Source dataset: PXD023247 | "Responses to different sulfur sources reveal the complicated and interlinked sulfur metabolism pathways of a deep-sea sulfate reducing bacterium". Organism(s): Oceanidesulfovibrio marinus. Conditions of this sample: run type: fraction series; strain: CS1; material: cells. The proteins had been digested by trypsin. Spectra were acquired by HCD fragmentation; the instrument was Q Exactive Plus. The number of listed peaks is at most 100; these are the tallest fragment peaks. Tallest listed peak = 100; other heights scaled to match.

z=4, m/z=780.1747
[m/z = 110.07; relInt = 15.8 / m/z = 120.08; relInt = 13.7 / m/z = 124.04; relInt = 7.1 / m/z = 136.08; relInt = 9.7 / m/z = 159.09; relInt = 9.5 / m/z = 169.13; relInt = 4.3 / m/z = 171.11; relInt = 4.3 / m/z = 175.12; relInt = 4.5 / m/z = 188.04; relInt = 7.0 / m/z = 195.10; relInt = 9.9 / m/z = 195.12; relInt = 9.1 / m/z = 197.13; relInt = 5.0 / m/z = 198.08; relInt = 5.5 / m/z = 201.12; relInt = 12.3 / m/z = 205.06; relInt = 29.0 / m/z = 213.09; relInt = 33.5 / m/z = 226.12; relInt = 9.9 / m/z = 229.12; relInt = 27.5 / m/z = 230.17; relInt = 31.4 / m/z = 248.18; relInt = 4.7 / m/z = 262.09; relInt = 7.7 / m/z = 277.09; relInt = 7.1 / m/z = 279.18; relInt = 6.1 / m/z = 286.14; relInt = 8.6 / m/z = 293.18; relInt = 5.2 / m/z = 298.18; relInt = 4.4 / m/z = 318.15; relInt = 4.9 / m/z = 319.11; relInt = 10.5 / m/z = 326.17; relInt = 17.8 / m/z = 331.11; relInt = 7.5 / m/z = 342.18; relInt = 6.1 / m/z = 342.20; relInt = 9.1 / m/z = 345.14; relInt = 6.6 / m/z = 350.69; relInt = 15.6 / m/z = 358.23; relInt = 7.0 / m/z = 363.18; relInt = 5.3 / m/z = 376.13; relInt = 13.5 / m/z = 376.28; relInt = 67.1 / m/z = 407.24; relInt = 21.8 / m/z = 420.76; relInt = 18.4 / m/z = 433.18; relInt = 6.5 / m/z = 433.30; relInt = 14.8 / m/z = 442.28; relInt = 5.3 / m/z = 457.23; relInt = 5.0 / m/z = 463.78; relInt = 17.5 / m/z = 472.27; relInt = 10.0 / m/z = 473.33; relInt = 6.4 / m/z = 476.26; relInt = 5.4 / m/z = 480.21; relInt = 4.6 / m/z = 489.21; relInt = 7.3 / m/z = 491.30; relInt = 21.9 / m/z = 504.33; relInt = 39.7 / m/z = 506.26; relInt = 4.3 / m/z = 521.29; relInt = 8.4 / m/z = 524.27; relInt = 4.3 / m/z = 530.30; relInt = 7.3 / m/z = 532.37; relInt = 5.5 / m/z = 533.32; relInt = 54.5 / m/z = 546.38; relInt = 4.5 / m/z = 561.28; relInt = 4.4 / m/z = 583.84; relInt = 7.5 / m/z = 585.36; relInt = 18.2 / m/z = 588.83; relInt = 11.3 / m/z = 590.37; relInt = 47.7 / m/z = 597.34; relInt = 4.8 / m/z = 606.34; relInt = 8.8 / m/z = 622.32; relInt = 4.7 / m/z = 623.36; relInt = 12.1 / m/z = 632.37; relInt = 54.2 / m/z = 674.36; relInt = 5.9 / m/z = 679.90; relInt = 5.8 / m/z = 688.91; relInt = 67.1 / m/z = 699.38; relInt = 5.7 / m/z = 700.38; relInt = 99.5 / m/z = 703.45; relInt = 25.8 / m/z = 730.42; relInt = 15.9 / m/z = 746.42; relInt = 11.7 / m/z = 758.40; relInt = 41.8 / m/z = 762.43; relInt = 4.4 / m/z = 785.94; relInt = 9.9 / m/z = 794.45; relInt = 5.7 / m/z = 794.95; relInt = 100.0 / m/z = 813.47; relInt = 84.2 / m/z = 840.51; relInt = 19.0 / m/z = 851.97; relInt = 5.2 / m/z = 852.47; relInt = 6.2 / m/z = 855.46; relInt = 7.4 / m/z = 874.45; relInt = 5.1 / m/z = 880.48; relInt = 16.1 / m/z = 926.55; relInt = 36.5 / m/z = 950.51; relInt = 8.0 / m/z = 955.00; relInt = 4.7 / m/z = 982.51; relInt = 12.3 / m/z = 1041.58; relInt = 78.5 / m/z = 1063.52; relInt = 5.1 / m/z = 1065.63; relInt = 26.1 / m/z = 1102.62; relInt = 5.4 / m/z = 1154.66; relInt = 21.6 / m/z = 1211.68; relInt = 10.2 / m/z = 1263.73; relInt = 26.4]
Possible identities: {"(tmt)-QNIDIIDLGM(ox)GNPDLPTPQHIVDK(tmt)": "confident"}
Mods: a TMT 6/10/11-plex tag on the N-terminus, oxidation on M10 and a TMT 6/10/11-plex tag on K24 | Chemical formula: C131[13C]8H227N33[15N]2O43S | Monoisotopic mass: 3116.6582 Da | Mass error: +3.7 ppm | Share of listed intensity explained: 75% | Backbone bonds with an ion: 22 of 23 | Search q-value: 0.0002 | Species: Oceanidesulfovibrio marinus | Observed mass: 3116.670 Da | Stretches of unproven order: P18-Q19
Peak assignments: immonium H = 110.07 | internal LG = 171.11 | internal ID-CO = 201.12 | internal GM(ox) = 205.06 | internal PD = 213.09 | internal PQ = 226.12 | internal ID = 229.12 | cleaved tag = 230.17 | internal GM(ox)G = 262.09 | internal DLG = 286.14 | internal LGM(ox) = 318.15 | internal M(ox)GN = 319.11 | internal PDL = 326.17 | internal IDI = 342.20 | b1 = 358.23 | internal PQH = 363.18 | internal GM(ox)GN = 376.13 | y1 = 376.28 | y5++ = 420.76 | internal DLGM(ox) = 433.18 | internal DIID = 457.23 | b2 = 472.27 | internal PQHI = 476.26 | y2 = 491.30 | internal PDLPT = 524.27 | y12+++ = 530.30 | y7++ = 533.32 | internal PTPQH = 561.28 | y8++ = 583.84 | b3 = 585.36 | y3 = 590.37 | y9-H2O++ = 623.36 | y9++ = 632.37 | internal PTPQHI = 674.36 | y10-H2O++ = 679.90 | y10++ = 688.91 | b4 = 700.38 | y4 = 703.45 | y11++ = 746.42 | y12-H2O++ = 785.94 | y12++ = 794.95 | b5 = 813.47 | y5 = 840.51 | y13++ = 851.97 | y13++ isotope = 852.47 | y14++ = 880.48 | b6 = 926.55 | y16-CH4SO++ = 950.51 | y16++ = 982.51 | b7 = 1041.58 | y7 = 1065.63 | b8 = 1154.66 | b9 = 1211.68 | y9 = 1263.73